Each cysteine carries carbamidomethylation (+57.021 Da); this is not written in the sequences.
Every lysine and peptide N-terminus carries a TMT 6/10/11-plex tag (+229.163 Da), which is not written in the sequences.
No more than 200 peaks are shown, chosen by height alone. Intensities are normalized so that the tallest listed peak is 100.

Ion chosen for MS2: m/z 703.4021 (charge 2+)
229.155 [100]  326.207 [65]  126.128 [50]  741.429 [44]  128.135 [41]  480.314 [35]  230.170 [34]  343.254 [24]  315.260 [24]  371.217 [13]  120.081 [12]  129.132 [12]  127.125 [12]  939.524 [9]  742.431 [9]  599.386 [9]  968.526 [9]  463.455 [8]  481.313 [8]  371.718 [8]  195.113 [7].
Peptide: IHFNPELPPL
Posterior probability: 99%
Could also be: none
Mods: only the fixed ones; Calculated monoisotopic mass: 1404.7968 Da; Error: -5.1 ppm; Backbone bonds with an ion: 5 of 9; Organism: Danio rerio; Order not shown by the fragments: F3-N4, P5-L7, P9-L10
Peak assignments:
  120.081 imm(F)
  126.128 reporter
  127.125 reporter
  128.135 reporter
  129.132 reporter
  195.113 internal PP
  229.155 y2
  230.170 intact tag
  315.260 a1
  326.207 y3
  343.254 b1
  480.314 b2
  481.313 b2 isotope
  599.386 a3
  741.429 b4
  742.431 b4 isotope

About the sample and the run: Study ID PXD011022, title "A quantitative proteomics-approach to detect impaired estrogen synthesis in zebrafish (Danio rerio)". Species of origin: Danio rerio. Zebrafish were exposed for 21 days to the aromatase inhibitor fadrozole at 0, 0.1, 1 and 10 µg/L in a fish short-term reproduction assay to link aromatase inhibition with reproductive effects. Liver and gonad proteomes of each sex were quantified by TMT-6plex, with the dose groups and replicates pooled into one multiplexed run per tissue. Tissue homogenized in urea/thiourea/CHAPS/TEAB; TCEP reduction, iodoacetamide alkylation, overnight trypsin digestion; TMT-6plex labelling and pooling; nanoLC gradient 5–95% acetonitrile, data-dependent acquisition on Q Exactive. Experimental condition: material: liver; time: 21 days exposure. The peptides result from digestion with trypsin. Analysis was carried out on Q Exactive.